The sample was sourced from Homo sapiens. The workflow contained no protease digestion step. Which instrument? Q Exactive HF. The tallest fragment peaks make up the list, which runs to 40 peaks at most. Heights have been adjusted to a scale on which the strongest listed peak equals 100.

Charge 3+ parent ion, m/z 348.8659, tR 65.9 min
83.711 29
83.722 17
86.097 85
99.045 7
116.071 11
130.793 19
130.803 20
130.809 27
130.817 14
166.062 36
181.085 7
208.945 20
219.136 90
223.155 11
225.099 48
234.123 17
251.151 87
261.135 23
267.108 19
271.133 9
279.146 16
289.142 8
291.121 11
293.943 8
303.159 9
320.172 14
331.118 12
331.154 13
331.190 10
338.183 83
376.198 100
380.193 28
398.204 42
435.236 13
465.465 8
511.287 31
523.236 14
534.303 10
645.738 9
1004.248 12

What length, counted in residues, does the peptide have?
9 amino acid residues.

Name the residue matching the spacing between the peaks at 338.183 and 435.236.
The gap comes to 97.053. The residue that fits is proline (P), residue mass 97.053.

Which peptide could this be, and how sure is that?
SHLPVIHEL
Estimated confidence: very strong, 99%
Close rivals: nothing close

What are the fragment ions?
imm. L/I at 86.097; b2 at 225.099; b3-18 at 320.172; b3 at 338.183; y3-18 at 380.193; y3 at 398.204; b4 at 435.236; y4 at 511.287; b5 at 534.303

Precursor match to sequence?
A theoretical m/z of 348.8661 puts the error at -0.5 ppm.

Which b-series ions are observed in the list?
b2, b3, b4 and b5.